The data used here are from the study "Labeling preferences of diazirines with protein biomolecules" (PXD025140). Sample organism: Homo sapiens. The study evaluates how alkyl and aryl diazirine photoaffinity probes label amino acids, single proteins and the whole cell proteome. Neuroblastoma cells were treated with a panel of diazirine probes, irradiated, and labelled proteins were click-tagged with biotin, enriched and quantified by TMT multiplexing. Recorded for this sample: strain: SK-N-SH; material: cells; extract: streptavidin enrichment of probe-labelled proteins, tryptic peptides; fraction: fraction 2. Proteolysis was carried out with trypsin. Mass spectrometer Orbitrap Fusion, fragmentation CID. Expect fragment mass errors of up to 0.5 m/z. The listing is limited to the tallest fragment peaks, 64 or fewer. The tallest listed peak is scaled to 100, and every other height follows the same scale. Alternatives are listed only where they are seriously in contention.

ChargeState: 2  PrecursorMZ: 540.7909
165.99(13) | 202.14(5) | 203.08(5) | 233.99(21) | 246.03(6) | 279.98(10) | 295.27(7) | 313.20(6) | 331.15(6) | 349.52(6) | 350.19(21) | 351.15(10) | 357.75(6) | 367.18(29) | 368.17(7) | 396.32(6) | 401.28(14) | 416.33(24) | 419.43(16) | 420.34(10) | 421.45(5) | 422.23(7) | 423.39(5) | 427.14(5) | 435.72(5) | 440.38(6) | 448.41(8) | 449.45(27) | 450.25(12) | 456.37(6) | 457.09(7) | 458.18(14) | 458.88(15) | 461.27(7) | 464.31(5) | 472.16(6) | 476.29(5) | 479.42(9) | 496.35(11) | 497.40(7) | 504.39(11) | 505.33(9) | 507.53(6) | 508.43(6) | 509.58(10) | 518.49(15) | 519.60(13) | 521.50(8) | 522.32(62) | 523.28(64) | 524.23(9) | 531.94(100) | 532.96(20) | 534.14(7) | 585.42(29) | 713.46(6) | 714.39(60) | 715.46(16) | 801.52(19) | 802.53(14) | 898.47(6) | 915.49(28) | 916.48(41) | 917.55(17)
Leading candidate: [+229.1629]-ELLESNF
Match probability: 95%
Backbone bonds with an ion: 5 of 6
Protein match: PAT complex subunit CCDC47 (CCDC47, Q96A33)
Species: Homo sapiens
Observed mass: 1079.567 Da
Peptide ends: one end was not made by the enzyme
Stretches of unproven order: E1-L2
Fragment annotation:
ion	m/z
y1 +F	165.99
y3 +SN	367.18
y4 +E	496.35
b2 +[+229.1629]-EL	472.16
b3 +L	585.42
b4 +E	714.39
b5 +S	801.52
b6 +N	915.49
y3-NH3	350.19
b6-NH3	898.47
a1	331.15
prec-H2O^2	531.94
y3+i	368.17
b4+i	715.46